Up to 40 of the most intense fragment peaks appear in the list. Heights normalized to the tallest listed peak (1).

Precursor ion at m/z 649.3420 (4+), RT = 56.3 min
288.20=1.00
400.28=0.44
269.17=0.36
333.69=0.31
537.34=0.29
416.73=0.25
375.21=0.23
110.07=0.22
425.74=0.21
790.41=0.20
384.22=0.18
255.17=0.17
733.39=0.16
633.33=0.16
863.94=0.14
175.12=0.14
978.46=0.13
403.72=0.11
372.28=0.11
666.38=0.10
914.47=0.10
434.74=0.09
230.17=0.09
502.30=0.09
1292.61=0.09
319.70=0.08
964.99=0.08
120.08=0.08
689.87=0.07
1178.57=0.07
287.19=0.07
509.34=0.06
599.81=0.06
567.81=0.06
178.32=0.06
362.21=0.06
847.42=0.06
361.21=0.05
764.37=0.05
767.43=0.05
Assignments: y2 288.20, b2 400.28, b3++ 269.17, b4++ 333.69, b3 537.34, b5-H2O++ 375.21, imm. H 110.07, b6-H2O++ 425.74, y11++ 790.41, b5++ 384.22, y10++ 733.39, y8++ 633.33, y12++ 863.94, y1 175.12, a2 372.28, b4 666.38, y13++ 914.47, b6++ 434.74, whole tag 230.17, y4 502.30, y14++ 964.99, imm. F 120.08, y9++ 689.87, b1 287.19, a3 509.34, b9-H2O++ 599.81, y7++ 567.81, int(MK[TMT6plex]C[Carbamidomethyl]D) 764.37, b5 767.43
Candidates:
1. [TMT6plex]-GIHETTFNSIMK[TMT6plex]C[Carbamidomethyl]DVDIR | confident, 99%
Mods: a TMT 6/10/11-plex tag on the N-terminus, a TMT 6/10/11-plex tag on K12 and carbamidomethylation on C13; Precursor error: -0.4 ppm; Share of listed intensity explained: 82%; Measured neutral mass: 2593.339 Da; Specificity: one end was not made by the enzyme; Order not shown by the fragments: K12-D14, V15-D16

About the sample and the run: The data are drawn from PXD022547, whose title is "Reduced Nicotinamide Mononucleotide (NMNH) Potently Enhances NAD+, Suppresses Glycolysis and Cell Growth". Material from Homo sapiens was analysed. The study tests whether reduced nicotinamide mononucleotide (NMNH) raises NAD+ and NADH more strongly than NMN and how it affects glycolysis, the TCA cycle and cell growth. Proteomics of human cultured cells treated with NMNH or control used TMT sixplex labelling, so each run holds a mix of conditions, apparently split into HPLC fractions. Conditions of this sample: material: cultured cells. The digest was prepared with trypsin. How were the spectra acquired? On Orbitrap Fusion Lumos, using HCD.